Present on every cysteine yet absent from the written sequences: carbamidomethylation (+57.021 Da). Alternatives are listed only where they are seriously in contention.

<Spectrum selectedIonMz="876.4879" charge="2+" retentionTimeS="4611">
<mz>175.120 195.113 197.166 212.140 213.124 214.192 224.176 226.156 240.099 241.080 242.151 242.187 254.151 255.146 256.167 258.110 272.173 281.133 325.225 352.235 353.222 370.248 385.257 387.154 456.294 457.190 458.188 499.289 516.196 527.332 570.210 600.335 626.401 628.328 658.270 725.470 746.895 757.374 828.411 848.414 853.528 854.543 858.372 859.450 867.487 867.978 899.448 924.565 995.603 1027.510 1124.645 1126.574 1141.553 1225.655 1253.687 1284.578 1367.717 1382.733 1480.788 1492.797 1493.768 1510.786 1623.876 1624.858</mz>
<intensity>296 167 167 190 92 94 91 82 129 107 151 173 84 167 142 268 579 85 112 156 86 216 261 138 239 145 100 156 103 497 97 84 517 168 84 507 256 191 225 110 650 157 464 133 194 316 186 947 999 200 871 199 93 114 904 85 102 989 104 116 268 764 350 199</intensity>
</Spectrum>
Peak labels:
- 175.120: y1
- 272.173: y2
- 385.257: y3
- 456.294: y4
- 527.332: y5
- 626.401: y6
- 725.470: y7
- 853.528: y8
- 924.565: y9
- 995.603: y10
- 1124.645: y11
- 1253.687: y12
- 1382.733: y13
- 1510.786: y14
- 1623.876: y15
- 242.187: b2
- 370.248: b3
- 499.289: b4
- 628.328: b5
- 757.374: b6
- 828.411: b7
- 899.448: b8
- 1027.510: b9
- 1126.574: b10
- 1225.655: b11
- 1367.717: b13
- 255.146: y2-NH3
- 1493.768: y14-NH3
- 746.895: y14-H2O(2+)
- 224.176: b2-H2O
- 352.235: b3-H2O
- 353.222: b3-NH3
- 214.192: a2
- 600.335: a5
- 867.487: prec-H2O(2+)
- 867.978: prec-NH3(2+)
- 240.099: internal QE-H2O
- 242.151: internal IQ
- 256.167: internal AAL
- 258.110: internal QE
- 387.154: internal QEE
- 516.196: internal QEEE
Top hit: KIQEEEAAQVVAALPR
Probability correct: 99%
Alternatives: none close
PTMs: none
Calculated monoisotopic mass: 1750.9577 Da
Mass error: +2.0 ppm
Explained intensity: 82%
Species: Bombyx mori
Measured neutral mass: 1750.961 Da
Stretches of unproven order: none

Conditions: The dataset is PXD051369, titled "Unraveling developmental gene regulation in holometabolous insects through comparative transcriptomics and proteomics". The sample was prepared from Bombyx mori. Developmental time course of the silkworm Bombyx mori covering egg, larval, pupal and adult stages, profiled by paired proteomics and 3' RNA-seq from the same whole-animal samples. Five pooled replicates per timepoint were measured by label-free single-shot proteomics to characterise stage-specific protein dynamics and compare them with transcripts and with Drosophila melanogaster. The sample: material: whole animal; time: pupa, day 3 post-pupation; stage: pupa. Enzyme: trypsin. Data were collected with HCD fragmentation on Orbitrap Exploris 480.